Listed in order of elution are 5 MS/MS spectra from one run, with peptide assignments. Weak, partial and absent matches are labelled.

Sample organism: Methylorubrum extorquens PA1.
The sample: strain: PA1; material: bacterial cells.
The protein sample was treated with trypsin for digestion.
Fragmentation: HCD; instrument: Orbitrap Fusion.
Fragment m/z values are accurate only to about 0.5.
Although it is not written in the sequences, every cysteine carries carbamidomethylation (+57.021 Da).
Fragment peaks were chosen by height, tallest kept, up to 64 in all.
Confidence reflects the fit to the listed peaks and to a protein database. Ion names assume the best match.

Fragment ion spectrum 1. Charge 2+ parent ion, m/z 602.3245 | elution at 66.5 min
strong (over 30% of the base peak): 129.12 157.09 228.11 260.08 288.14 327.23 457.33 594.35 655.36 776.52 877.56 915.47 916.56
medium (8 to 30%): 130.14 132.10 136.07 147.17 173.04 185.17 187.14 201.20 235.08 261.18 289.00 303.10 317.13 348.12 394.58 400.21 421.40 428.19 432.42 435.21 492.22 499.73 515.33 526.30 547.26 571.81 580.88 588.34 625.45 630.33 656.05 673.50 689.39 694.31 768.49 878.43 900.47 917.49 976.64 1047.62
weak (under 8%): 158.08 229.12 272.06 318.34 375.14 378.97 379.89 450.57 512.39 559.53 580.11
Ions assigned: {"a1": 129.12, "y1": 147.17, "b1": 157.09, "b2": 228.11, "y3": 303.10, "b3": 327.23, "y8-H2O 2+": 379.89, "y4": 400.21, "b4": 428.19, "y5": 457.33, "b5": 515.33, "y6": 588.34, "y7": 689.39, "y8": 776.52, "y9": 877.56, "y9 iso1": 878.43, "y10": 976.64, "y11": 1047.62}
Peptide call: [Carbamyl]-IAVTSTMGPGVK (fairly confident, 90%)
Molecular formula: C51H90N14O17S | Theoretical neutral mass: 1202.6329 Da | Explained intensity: 43%

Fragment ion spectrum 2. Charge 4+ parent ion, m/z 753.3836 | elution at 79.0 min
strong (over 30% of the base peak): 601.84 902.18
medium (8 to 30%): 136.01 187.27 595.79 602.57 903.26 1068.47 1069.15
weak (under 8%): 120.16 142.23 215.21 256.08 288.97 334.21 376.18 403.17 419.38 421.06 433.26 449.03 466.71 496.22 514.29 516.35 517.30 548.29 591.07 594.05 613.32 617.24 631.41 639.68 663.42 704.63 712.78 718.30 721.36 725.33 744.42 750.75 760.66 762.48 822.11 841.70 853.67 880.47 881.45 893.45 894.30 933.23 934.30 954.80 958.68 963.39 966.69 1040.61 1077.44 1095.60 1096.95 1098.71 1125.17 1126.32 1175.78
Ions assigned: {"imm. F": 120.16, "imm. Y": 136.01, "a2": 187.27, "b2": 215.21, "y3": 419.38, "b5-H2O": 516.35, "y16 3+": 601.84, "b6": 663.42, "y6": 704.63, "b7-H2O": 744.42, "y13 2+": 760.66, "b7": 762.48, "y15 2+": 853.67, "y16 2+": 902.18, "y17 2+": 958.68, "y19 2+": 1068.47, "b10": 1095.60, "y9": 1098.71, "y20 2+": 1125.17}
Peptide call: LTN[Deamidated]GFEVIGYIPGEGHNLQEHSVVMIR (confident, 98%)
Molecular formula: C134H208N36O41S | Theoretical neutral mass: 3009.5018 Da | Explained intensity: 59%

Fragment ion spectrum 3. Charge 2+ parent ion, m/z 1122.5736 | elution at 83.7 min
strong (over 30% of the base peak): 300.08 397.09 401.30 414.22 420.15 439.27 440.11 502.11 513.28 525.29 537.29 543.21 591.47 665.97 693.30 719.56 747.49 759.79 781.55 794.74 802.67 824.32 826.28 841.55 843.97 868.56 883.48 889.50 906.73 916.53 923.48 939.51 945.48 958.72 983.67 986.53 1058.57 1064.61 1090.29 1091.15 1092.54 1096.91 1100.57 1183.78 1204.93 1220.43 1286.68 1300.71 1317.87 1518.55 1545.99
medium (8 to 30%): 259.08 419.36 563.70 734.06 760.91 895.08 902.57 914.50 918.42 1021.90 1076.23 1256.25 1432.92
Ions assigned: {"y3-H2O": 401.30, "y3": 419.36, "y7": 747.49, "y16 2+": 824.32, "y10": 958.72, "b10-H2O": 1021.90, "y12": 1204.93, "y13": 1317.87, "y15": 1545.99}
Peptide call: LPSDPSTDIIM[Oxidation]VGPGTGVAPFR picked at isotope +1 (tentative, 45%); else another sequence or form (tentative, 55%)

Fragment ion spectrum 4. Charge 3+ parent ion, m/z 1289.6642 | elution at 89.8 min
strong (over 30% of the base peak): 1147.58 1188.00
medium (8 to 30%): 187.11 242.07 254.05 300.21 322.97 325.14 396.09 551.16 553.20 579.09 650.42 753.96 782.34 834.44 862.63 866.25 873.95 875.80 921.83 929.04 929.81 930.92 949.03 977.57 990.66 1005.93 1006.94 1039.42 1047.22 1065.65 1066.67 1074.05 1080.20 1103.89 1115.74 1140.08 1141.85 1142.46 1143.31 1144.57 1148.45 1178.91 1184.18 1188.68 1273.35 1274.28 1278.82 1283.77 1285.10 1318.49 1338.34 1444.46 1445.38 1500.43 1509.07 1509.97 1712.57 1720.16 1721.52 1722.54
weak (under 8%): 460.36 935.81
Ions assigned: {"b2": 187.11, "b3": 300.21, "y4": 460.36, "b8-NH3": 834.44, "y18 2+": 921.83, "b18-H2O 2+": 935.81, "y9": 977.57, "y19 2+": 990.66, "y30 3+": 1039.42, "y20 2+": 1047.22, "y21 2+ or b32 3+": 1103.89, "y33 3+": 1147.58, "y23 2+": 1188.00, "y25 2+": 1273.35, "parent-H2O 3+": 1283.77, "b25 2+": 1285.10, "y29 2+": 1509.07}
Peptide call: DALQPNLVQTLEGNPALIHGGPFAN[Deamidated]IAHGCNSVIATR (tentative, 50%); else another sequence or form (tentative, 50%)

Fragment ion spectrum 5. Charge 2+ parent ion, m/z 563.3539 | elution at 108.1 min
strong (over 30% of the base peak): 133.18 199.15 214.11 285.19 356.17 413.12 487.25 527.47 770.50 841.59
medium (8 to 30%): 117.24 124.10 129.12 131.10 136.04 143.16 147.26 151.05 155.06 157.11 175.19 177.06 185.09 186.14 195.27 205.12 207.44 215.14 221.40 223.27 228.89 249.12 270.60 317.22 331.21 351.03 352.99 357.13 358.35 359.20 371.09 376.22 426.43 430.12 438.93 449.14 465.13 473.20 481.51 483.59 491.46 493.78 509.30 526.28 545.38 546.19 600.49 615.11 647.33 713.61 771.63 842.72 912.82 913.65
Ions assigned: {"y1-H2O": 129.12, "b2": 214.11, "b3": 285.19, "y3": 317.22, "b4": 356.17, "b4 iso1": 357.13, "b5": 413.12, "y5": 487.25, "b6": 526.28, "y6": 600.49, "y7": 713.61, "y8": 770.50, "y8 iso1": 771.63, "y9": 841.59, "y9 iso1": 842.72}
Peptide call: [Carbamyl]-GIAAGLLGLGLK (fairly confident, 85%); else another sequence or form (doubtful, 15%)
Molecular formula: C51H92N14O14 | Theoretical neutral mass: 1124.6917 Da | Explained intensity: 41%